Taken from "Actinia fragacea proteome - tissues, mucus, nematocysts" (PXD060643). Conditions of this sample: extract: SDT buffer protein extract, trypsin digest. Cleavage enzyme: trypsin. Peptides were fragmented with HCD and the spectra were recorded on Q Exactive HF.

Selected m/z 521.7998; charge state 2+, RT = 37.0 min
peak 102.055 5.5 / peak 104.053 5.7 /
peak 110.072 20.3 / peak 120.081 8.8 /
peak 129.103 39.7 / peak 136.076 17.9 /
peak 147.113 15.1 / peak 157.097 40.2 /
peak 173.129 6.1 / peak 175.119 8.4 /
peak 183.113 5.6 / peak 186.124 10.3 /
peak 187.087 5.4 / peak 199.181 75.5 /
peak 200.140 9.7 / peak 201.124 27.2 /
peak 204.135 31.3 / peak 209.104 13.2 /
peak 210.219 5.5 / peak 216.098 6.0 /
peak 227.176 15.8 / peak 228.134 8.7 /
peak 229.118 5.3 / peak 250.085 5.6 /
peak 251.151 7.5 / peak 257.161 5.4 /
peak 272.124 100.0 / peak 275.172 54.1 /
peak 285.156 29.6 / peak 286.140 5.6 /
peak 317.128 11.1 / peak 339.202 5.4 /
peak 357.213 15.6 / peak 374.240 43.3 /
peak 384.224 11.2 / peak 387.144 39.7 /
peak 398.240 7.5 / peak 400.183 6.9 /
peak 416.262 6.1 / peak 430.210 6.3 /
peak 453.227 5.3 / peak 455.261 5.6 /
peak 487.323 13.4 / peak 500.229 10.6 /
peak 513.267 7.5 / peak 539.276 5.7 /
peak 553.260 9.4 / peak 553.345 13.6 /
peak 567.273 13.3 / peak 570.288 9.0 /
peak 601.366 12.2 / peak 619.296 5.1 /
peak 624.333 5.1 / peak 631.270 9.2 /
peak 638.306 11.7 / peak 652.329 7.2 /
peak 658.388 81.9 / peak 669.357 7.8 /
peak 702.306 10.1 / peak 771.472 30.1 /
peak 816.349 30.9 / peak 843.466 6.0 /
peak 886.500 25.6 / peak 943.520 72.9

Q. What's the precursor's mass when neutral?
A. A neutral mass of 1041.585 Da follows from (m/z − 1.00728) × 2.

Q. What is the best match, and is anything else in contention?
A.
1. VGDLGNIVAGK - 0.99

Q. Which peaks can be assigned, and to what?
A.
| m/z | ion |
|---|---|
| 147.11 | y1 |
| 204.14 | y2 |
| 275.17 | y3 |
| 374.24 | y4 |
| 487.32 | y5 |
| 601.37 | y6 |
| 658.39 | y7 |
| 771.47 | y8 |
| 886.50 | y9 |
| 943.52 | y10 |
| 157.10 | b2 |
| 272.12 | b3 |
| 669.36 | b7 |
| 186.12 | y2-18 |
| 257.16 | y3-18 |
| 357.21 | y4-17 |
| 652.33 | b7-17 |
| 129.10 | a2 |
| 200.14 | int NI-28 |
| 201.12 | int DL-28 |
| 228.13 | int NI |
| 229.12 | int DL |
| 285.16 | int LGN |
| 286.14 | int GDL |
| 384.22 | int GNIV |
| 398.24 | int LGNI |
| 400.18 | int DLGN |

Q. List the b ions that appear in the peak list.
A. b2, b3 and b7.

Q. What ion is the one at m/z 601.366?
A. The peak at m/z 601.366 belongs to y6, i.e. the last 6 residues (NIVAGK), charge 1+.